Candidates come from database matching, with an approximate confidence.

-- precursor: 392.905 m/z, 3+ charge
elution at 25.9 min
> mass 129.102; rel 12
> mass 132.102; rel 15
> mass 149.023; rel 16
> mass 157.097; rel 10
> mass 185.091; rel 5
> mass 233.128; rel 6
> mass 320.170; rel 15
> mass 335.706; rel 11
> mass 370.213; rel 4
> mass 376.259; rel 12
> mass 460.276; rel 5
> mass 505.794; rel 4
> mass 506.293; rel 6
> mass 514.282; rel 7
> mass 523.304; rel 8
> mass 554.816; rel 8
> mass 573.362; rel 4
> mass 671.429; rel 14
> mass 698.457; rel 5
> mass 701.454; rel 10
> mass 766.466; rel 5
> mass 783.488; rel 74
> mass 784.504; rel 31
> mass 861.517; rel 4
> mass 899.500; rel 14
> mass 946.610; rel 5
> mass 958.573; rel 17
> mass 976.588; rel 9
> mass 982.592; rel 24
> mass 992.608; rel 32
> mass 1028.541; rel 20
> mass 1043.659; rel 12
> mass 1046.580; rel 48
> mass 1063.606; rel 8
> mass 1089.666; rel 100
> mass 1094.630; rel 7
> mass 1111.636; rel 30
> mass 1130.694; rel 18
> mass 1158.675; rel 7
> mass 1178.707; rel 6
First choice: SPYKKLKEAL
Est. probability: 99%
Close rivals: none in contention
Monoisotopic mass: 1175.6914 Da; Share of listed intensity explained: 29%; Source protein: Trafficking protein particle complex subunit 10 (TRAPPC10, P48553); Position in protein: 439-448; Species: Homo sapiens; Neutral mass: 1175.693 Da; Stretches of unproven order: Y3-K4, K7-A9
Matched peaks: y_1 = 132.102, a_2 = 157.097, b_2 = 185.091, y_4 = 460.276, b_9^2 = 523.304, y_5 = 573.362, y_6 = 701.454, y_8 = 992.608, y_9 = 1089.666

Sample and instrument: Sample from Homo sapiens. Recorded for this sample: strain: C1R.B*07:02; material: B-lymphoblastoid cells; genotype: transfected with HLA-B*07:02; treatment: uninfected; extract: HLA class I peptides immunopurified with W6/32 antibody; fraction: pool 5. Digestion enzyme: none used. MS instrument: Q Exactive.